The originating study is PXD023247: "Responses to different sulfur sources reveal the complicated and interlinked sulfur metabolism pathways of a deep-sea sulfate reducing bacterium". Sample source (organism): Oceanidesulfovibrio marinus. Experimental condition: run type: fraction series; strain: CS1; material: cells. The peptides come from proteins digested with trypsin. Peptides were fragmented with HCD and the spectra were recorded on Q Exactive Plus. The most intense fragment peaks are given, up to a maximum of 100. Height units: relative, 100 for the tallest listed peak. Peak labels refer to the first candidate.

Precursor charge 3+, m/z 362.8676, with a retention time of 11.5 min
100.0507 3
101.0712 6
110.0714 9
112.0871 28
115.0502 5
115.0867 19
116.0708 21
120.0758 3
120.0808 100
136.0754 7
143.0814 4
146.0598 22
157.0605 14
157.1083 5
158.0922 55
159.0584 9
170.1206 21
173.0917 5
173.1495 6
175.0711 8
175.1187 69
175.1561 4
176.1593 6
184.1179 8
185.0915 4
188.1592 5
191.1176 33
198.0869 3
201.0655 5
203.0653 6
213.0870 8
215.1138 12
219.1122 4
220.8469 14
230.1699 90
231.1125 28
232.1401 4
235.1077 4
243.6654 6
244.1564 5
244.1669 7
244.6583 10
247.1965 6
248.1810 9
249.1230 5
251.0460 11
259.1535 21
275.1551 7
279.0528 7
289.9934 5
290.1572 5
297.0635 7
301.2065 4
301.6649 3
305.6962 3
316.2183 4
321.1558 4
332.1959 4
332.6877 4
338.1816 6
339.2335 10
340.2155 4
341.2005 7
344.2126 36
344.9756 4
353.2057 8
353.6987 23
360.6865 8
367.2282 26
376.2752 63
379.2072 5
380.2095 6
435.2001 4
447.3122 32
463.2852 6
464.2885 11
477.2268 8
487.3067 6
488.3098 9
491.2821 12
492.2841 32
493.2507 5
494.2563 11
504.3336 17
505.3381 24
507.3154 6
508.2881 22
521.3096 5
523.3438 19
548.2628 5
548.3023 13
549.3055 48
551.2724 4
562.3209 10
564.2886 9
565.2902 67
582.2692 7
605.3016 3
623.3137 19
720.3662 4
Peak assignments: 110.0714: H immonium, 112.0871: R-NH3 immonium, 136.0754: Y immonium, 157.1083: y(1)-H2O, 158.0922: y(1)-NH3, 175.1187: y(1), 184.1179: b(1)++, 230.1699: intact tag, 290.1572: b(3)++, 321.1558: y(2)-NH3, 338.1816: y(2), 339.2335: a(1), 360.6865: y(6)++, 367.2282: b(1), 508.2881: y(4), 605.3016: y(5)-H2O, 623.3137: y(5), 720.3662: y(6)
Suggested sequence: (+229.16)-HPDGLYR - confident
Modified residues: a TMT 6/10/11-plex tag on the N-terminus | Formula: C46[13C]4H76N13[15N]O13 | Calculated monoisotopic mass: 1085.5821 Da | Precursor error: -1.0 ppm | Matched intensity: 27% | Stretches of unproven order: G4-L5